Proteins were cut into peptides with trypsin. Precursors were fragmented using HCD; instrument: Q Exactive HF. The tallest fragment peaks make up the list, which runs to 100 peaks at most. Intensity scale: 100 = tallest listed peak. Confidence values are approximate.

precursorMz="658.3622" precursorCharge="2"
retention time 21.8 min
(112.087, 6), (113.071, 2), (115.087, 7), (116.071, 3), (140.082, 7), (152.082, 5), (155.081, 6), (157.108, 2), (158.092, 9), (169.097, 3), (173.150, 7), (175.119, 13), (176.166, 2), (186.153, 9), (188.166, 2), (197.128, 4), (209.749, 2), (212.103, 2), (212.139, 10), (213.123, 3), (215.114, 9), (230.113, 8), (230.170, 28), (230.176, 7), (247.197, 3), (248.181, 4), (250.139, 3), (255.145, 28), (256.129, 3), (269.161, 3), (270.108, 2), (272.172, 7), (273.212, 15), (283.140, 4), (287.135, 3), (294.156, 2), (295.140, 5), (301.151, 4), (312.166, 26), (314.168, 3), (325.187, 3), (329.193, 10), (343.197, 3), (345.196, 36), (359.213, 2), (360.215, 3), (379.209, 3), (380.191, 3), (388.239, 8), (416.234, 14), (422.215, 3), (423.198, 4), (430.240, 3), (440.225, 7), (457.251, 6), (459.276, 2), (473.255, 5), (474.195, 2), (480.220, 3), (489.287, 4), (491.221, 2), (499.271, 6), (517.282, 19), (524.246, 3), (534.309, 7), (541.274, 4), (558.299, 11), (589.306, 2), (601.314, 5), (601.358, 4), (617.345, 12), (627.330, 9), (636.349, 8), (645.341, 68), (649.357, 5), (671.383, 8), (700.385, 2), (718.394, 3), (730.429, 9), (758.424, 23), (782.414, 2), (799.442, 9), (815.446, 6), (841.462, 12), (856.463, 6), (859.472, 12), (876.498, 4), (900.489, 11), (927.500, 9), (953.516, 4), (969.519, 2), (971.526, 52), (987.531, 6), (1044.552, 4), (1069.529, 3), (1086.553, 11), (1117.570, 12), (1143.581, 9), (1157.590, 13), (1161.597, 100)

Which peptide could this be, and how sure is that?
[TMT6plex]-DATQITQGPR
How sure: high

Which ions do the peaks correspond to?
645.34 = b(4), 971.53 = y(9), 345.20 = b(1), 255.15 = y(2)-NH3, 230.17 = tag ion, 312.17 = y(3)-NH3, 758.42 = b(5), 517.28 = b(3), 416.23 = b(2), 175.12 = y(1), 617.35 = a(4), 859.47 = b(6), 841.46 = b(6)-H2O, 900.49 = y(8), 558.30 = y(5), 329.19 = y(3), 730.43 = a(5), 158.09 = y(1)-NH3, 799.44 = y(7), 627.33 = b(4)-H2O, 230.11 = TQ internal, 671.38 = y(6), 388.24 = a(2), 272.17 = y(2), 440.23 = y(4)-NH3, 457.25 = y(4), 112.09 = Imm-R-NH3, 987.53 = b(7), 499.27 = b(3)-H2O, 155.08 = GP internal, 649.36 = precursor-H2O²⁺, 1044.55 = b(8), 283.14 = QGP internal, 489.29 = a(3), 541.27 = y(5)-NH3, 301.15 = ATQ internal, 953.52 = y(9)-H2O, 287.14 = TQG internal, 325.19 = TQI-H2O internal, 343.20 = TQI internal, 782.41 = y(7)-NH3, 969.52 = b(7)-H2O, 212.10 = TQ-H2O internal, 157.11 = y(1)-H2O

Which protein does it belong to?
Neural cell adhesion molecule L1 (L1CAM, P32004), residues 516 to 525.